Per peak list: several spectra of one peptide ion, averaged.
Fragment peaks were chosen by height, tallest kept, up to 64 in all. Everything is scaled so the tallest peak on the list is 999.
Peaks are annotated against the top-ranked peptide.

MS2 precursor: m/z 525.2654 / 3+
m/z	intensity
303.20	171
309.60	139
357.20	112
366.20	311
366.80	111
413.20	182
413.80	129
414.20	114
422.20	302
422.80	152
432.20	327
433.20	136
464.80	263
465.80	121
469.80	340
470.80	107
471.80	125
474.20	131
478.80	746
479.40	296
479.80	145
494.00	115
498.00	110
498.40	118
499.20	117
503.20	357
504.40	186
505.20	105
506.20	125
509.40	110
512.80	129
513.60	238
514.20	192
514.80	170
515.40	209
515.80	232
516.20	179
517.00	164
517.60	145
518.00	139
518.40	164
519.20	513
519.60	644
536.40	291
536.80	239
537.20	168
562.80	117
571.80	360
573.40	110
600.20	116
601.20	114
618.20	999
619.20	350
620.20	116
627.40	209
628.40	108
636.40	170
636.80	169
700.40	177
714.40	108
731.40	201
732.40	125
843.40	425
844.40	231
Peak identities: y2 at 303.20, y3 at 432.20, y4 at 503.20, y5 at 618.20, y6 at 731.40, y6^2+ at 366.20, y8^2+ at 474.20, b6 at 714.40, b7 at 843.40, b7^2+ at 422.20, b8^2+ at 478.80, b9^2+ at 536.40, b10^2+ at 571.80, b11^2+ at 636.40, b12^2+ at 700.40, b8-H2O^2+ at 469.80, a3 or y6-H2O^2+ at 357.20, b5 or b11-H2O^2+ at 627.40, prec-H2O^3+ at 519.60, y5 iso1 at 619.20, b7 iso1 at 844.40
What it could be:
- VRELESEIDAEQR (firm, 99%)
Formula: C64H108N20O26
Calculated monoisotopic mass: 1572.7744 Da
Intensity explained: 50%
Bonds covered: 8 of 12
Residues the ladder does not order: V1-E5

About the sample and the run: Sample species: Danio rerio. Method used for fragmentation: CID. Fragment masses are of low resolution, good to about 0.5 m/z.